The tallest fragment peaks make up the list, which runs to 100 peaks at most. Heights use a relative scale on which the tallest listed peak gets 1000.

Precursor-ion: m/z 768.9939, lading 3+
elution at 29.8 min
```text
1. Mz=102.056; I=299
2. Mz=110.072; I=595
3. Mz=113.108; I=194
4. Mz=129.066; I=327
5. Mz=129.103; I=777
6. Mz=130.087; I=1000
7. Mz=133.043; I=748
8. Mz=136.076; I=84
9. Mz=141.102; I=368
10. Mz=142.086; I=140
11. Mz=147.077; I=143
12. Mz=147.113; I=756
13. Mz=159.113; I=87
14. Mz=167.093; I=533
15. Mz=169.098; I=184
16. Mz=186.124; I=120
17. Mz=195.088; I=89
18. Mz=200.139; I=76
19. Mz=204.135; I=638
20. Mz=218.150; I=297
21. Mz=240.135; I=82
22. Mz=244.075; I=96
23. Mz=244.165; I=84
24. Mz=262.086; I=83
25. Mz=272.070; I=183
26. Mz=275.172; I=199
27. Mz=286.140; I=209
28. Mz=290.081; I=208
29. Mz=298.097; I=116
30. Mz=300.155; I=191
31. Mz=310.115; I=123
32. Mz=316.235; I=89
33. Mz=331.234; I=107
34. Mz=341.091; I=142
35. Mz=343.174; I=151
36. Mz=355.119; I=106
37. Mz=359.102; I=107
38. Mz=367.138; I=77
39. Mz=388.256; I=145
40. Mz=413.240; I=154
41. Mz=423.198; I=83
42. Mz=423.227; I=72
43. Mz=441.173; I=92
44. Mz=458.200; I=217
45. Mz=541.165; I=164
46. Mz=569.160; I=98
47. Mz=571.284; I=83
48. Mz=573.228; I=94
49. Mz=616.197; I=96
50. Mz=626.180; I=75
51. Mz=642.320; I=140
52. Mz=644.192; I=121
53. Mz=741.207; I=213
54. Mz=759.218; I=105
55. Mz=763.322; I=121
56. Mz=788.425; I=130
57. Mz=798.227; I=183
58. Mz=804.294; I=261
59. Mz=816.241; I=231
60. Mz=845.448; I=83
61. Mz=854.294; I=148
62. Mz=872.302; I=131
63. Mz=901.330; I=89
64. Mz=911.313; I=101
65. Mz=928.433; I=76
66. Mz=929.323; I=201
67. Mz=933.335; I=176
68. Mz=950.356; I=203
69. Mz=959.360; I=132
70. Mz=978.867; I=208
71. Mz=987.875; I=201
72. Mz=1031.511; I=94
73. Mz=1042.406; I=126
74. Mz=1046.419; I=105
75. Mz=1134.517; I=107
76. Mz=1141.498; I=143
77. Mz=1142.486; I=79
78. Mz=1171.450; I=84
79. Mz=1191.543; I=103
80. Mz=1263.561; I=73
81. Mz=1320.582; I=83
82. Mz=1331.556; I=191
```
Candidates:
* EC(cam)C(cam)HGDLLEC(cam)ADD(cam)RADLAK, 0.20
* EC(cam)C(cam)HGDLLEC(cam)ADDRAD(cam)LAK, 0.20
* EC(cam)C(cam)HGD(cam)LLEC(cam)ADDRADLAK, 0.15
* EC(cam)C(cam)H(cam)GDLLEC(cam)ADDRADLAK, 0.05
Assigned peaks, taking the likeliest candidate:
m/z 147.113: y1+
m/z 218.150: y2+
m/z 331.234: y3+
m/z 845.448: y7+
m/z 423.227: y7++
m/z 1031.511: y9+
m/z 1191.543: y10+
m/z 1320.582: y11+
m/z 928.433: y16++
m/z 290.081: b2+
m/z 644.192: b5+
m/z 759.218: b6+
m/z 872.302: b7+
m/z 987.875: b16++
m/z 129.103: y1-H2O+
m/z 130.087: y1-NH3+
m/z 200.139: y2-H2O+
m/z 272.070: b2-H2O+
m/z 569.160: b4-H2O+
m/z 626.180: b5-H2O+
m/z 741.207: b6-H2O+
m/z 854.294: b7-H2O+
m/z 978.867: b16-H2O++
m/z 102.056: a1+
m/z 262.086: a2+
m/z 616.197: a5+
m/z 763.322: precursor-NH3+++
m/z 286.140: internal GDL
m/z 300.155: internal ADL
m/z 310.115: internal HGD
m/z 343.174: internal RAD
m/z 355.119: internal C(cam)HG
m/z 423.198: internal HGDL
m/z 110.072: imm. H
m/z 133.043: imm. C(cam)

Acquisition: Organism of origin: Equus caballus. Sample conditions: material: synovial fluid; extract: native (no depletion). The digest was prepared with trypsin. The instrument used was Q Exactive.